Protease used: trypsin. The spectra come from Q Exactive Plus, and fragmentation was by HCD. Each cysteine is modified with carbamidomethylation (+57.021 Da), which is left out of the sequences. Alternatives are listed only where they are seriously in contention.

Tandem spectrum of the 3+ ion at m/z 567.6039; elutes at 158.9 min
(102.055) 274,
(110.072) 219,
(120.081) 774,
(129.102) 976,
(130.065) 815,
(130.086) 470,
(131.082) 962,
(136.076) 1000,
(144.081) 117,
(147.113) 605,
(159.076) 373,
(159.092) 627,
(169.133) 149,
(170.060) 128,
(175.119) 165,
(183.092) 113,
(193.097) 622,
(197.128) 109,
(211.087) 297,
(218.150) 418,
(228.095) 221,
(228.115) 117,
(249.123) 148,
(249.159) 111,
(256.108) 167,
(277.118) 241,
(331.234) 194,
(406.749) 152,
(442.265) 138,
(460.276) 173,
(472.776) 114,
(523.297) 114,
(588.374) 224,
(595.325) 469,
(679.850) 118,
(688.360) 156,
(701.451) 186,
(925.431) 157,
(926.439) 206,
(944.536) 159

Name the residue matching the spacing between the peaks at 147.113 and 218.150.
The residue matching the gap of 71.037 is alanine (A), residue mass 71.037.

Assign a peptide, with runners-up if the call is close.
- SAS[Phospho]WGSTDQLKEIAK (probable, 85%)
- S[Phospho]ASWGSTDQLKEIAK (unlikely, 15%)

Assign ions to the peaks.
imm(E) at 102.055, y1-H2O at 129.102, y1-NH3 at 130.086, a2 at 131.082, y1 at 147.113, b2 at 159.076, imm(W) at 159.092, y2 at 218.150, b3-H3PO4 at 228.095, y3 at 331.234, y7-NH3^2+ at 406.749, y4-H2O at 442.265, y4 at 460.276, y8^2+ at 472.776, y9^2+ at 523.297, y5 at 588.374, y11^2+ at 595.325, y12-NH3^2+ at 679.850, y12^2+ at 688.360, y6 at 701.451, y8 at 944.536

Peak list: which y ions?
y1, y2, y3, y4, y5, y6, y8, y9, y11 and y12.

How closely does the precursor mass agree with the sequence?
Expected m/z 567.6012; deviation +4.7 ppm.

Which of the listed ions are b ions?
b2.